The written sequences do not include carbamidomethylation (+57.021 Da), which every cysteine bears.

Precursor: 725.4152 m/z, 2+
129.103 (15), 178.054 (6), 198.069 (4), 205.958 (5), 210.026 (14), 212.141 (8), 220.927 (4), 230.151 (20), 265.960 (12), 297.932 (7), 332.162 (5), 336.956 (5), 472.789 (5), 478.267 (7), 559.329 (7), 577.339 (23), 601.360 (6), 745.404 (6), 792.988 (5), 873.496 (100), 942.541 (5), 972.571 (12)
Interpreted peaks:
873.496	y8
972.571	y9 +V
601.360	y11^2+ +TK
478.267	b4
577.339	b5 +V
129.103	y1-H2O
332.162	b3-H2O
559.329	b5-H2O
212.141	int TK-H2O
230.151	int TK
Peptide call: FTTKVPFRPTGAK, 90%
Modifications: none
Elemental formula: C68H108N18O17
Precursor error: +1.3 ppm
Share of listed intensity explained: 73%
Cleavages seen: 3 of 12
Neutral mass: 1448.816 Da
Residues whose order the peaks leave open: F1-T2, T3-K4, P6-K13

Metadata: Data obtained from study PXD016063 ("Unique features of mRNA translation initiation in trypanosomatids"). The study's record names Leishmania tarentolae and Trypanosoma cruzi strain CL Brener. The study determines the cryo-EM structure of the 43S pre-initiation complex from Trypanosoma cruzi and compares features with mammals. Mass spectrometry identified the protein composition of purified initiation complexes, including a kinetoplastid-specific DDX60-like helicase. The proteins were cleaved with trypsin. Run on Q Exactive.